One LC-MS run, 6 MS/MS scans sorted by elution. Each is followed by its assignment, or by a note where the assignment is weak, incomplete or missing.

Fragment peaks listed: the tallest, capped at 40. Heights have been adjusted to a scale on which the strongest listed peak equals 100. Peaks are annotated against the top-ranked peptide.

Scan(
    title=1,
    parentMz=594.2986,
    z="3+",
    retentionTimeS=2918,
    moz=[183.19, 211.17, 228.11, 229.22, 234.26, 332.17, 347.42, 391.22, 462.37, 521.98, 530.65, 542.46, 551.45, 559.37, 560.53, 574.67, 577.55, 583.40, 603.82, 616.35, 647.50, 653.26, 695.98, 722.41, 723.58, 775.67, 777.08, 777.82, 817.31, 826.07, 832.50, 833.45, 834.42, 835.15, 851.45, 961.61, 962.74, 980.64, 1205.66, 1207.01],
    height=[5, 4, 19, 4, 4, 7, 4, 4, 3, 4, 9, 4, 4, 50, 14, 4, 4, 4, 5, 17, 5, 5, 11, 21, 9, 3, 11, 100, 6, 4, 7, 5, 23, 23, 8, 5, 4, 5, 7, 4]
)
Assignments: y2+ +SK (234.26) | y3+ +L (347.42) | y4+ +D (462.37) | y5+ +P (559.37) | y6+ +Y (722.41) | y7+ +E (851.45) | y8+ +E (980.64) | y10+ +PQ (1205.66) | y11++ +K[Carbamidomethyl] (695.98) | y12++ +Y (777.82) | b2+ +LN (228.11) | b3+ +Y (391.22) | b8++ (530.65) | b2-NH3+ (211.17) | y13++ or y7-NH3+ (834.42) | y5+ iso1 (560.53) | y6+ iso1 (723.58)
Possible peptides:
#1 LNYK[Carbamidomethyl]PQEEYPDLSK (tentative, 60%)
#2 LNYKPQE[Carbamidomethyl]EYPDLSK (doubtful, 15%)
The peaks do not settle the modification site.

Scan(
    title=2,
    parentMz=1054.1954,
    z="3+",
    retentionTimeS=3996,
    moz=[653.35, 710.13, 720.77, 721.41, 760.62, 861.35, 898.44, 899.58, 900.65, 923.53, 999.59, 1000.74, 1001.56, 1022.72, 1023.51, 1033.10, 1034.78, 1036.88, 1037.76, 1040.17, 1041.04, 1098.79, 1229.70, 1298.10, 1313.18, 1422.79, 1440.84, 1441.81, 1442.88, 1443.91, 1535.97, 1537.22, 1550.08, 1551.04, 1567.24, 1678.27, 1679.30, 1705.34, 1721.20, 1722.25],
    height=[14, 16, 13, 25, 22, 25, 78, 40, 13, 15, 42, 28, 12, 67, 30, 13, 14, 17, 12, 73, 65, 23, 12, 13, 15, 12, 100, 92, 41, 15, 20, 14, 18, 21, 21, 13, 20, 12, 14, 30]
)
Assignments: y8+ (898.44) | y9+ +T (999.59) | y10+ +V (1098.79) | y11+ +M (1229.70) | y13+ +PN (1440.84) | b7+ (760.62) | b8+ +Y (923.53) | b9+ +L (1036.88) | b14+ (1550.08) | b15+ +K[Carbamyl] (1721.20) | b15++ (861.35) | b24++ (1313.18) | y13-H2O+ (1422.79) | y8+ iso1 (899.58) | y9+ iso1 (1000.74) | b9+ iso1 (1037.76) | y13+ iso1 (1441.81) | b14+ iso1 (1551.04)
Possible peptides:
#1 ALSDHHVYLEGTLLK[Carbamyl]PNMVTPGHAC[Carbamidomethyl]TQK (doubtful, 25%)
#2 [Carbamyl]-ALSDHHVYLEGTLLKPNMVTPGHAC[Carbamidomethyl]TQK (doubtful, 10%)
The peaks do not settle the modification site.

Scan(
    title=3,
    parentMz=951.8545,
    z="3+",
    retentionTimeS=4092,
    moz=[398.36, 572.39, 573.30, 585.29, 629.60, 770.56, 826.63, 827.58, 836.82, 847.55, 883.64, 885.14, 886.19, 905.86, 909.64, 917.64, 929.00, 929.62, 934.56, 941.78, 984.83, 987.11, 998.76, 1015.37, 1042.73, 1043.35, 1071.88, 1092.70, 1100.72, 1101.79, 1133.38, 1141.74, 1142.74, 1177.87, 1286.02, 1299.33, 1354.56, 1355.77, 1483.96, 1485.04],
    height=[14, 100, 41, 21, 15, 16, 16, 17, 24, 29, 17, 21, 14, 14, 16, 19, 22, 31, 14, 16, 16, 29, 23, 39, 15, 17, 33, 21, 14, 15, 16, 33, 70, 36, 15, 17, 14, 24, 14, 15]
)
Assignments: y5+ (572.39) | y9+ (1100.72) | y14++ (836.82) | y16++ +GK (929.00) | y18++ +IN (1042.73) | y22+++ (847.55) | b7+ (770.56) | b8+ +I (883.64) | b17++ (941.78) | b20++ +ERD (1141.74) | b24++ (1354.56) | y7-NH3+ (826.63) | y14-H2O++ or b22+++ (827.58) | y5+ iso1 (573.30)
Possible peptides:
#1 AENGK[Carboxymethyl]LVINGKPITIFQERDPTNIK (doubtful, 15%)
#2 AENGKLVINGK[Carboxymethyl]PITIFQERDPTNIK (doubtful, 15%)
The peaks do not settle the modification site.

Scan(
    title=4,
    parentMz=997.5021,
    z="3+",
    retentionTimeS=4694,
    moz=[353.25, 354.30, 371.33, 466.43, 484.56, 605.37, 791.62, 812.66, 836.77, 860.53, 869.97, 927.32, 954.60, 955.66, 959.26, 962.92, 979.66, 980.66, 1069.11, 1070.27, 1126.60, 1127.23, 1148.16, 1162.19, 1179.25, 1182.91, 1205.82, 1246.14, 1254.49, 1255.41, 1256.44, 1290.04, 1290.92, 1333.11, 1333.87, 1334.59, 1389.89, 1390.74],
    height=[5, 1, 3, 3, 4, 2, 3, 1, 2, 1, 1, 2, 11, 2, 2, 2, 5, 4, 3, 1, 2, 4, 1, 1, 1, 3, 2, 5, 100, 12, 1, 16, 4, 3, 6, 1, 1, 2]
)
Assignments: y18++ (1069.11) | y22++ (1254.49) | y23++ +A (1290.04) | y24++ +S (1333.11) | b5+ (484.56) | b5-H2O+ (466.43)
Possible peptides:
#1 VIISAPSADAPMFVMGVNH[Carbamidomethyl]EKYDNSLK (doubtful, 10%)
#2 VIISAPSADAPM[Carbamidomethyl]FVMGVNHEKYDNSLK (doubtful, 5%)
#3 VIISAPSADAPMFVM[Carbamidomethyl]GVNHEKYDNSLK (doubtful, 5%)
#4 VIISAPSADAPMFVMGVNHEK[Carbamidomethyl]YDNSLK (doubtful, 5%)
The peaks do not settle the modification site.

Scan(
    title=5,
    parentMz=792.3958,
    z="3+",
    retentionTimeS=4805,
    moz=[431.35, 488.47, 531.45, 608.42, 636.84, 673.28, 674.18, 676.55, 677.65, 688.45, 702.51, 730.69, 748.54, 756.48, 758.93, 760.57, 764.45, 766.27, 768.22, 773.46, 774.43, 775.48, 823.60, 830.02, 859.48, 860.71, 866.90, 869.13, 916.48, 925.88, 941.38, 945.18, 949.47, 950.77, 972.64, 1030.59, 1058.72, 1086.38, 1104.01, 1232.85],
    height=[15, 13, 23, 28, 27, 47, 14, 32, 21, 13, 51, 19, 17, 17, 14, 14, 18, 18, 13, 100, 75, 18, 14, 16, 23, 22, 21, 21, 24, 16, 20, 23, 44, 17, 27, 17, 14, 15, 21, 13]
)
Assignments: y7+ (730.69) | y8+ +E (859.48) | y9+ +I (972.64) | y11+ +EM (1232.85) | b6+ (673.28) | b8+ +LY (949.47) | b10++ +H[Carbamidomethyl]E (636.84) | b11++ +M (702.51) | b13++ +IE (823.60) | b14++ +S (866.90) | b16++ +GV (945.18) | b18++ +IN (1058.72) | b12++ or y19+++ (758.93) | b6+ iso1 (674.18)
Possible peptides:
#1 TREGNDLYH[Carbamidomethyl]EMIESGVINLK (tentative, 45%)
#2 TREGNDLYHE[Carbamidomethyl]MIESGVINLK (doubtful, 20%)
#3 TREGNDLYHEM[Carbamidomethyl]IESGVINLK (doubtful, 5%)
The peaks do not settle the modification site.

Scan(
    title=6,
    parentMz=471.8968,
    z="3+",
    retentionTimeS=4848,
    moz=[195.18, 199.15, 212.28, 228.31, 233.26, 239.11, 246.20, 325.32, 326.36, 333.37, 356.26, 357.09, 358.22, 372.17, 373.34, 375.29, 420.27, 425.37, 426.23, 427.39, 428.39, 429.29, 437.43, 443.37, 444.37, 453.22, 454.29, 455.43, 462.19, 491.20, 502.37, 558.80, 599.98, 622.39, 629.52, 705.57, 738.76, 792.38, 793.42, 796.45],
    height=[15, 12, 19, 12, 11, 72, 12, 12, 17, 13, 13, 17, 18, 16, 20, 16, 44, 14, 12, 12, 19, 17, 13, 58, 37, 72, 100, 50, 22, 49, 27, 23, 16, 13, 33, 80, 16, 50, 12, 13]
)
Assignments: y2+ +K[Carbamidomethyl]E (333.37) | y3+ +S (420.27) | y4+ +A (491.20) | y4++ (246.20) | y5+ +M (622.39) | b2+ +VV (199.15) | b4+ +DL (427.39) | b6+ +MA (629.52) | b7+ +Y (792.38) | b8++ +M (462.19) | b8-H2O++ (453.22) | b7+ iso1 (793.42)
Possible peptides:
#1 VVDLMAYMASK[Carbamidomethyl]E (tentative, 50%)
#2 VVDLMAYMASKE[Carbamidomethyl] (doubtful, 20%)
The peaks do not settle the modification site.

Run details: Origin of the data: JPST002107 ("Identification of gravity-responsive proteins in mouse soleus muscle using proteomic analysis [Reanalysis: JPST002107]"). The sample was sourced from Mus musculus. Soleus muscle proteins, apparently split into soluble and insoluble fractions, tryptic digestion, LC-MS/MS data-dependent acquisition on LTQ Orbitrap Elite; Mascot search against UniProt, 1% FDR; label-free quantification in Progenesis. Sample conditions: strain: C57BL/6J; material: soleus muscle; treatment: spaceflight. The peptides result from digestion with trypsin. For these measurements the instrument was LTQ Orbitrap Elite. The fragment scans are low resolution (about ±0.5 m/z).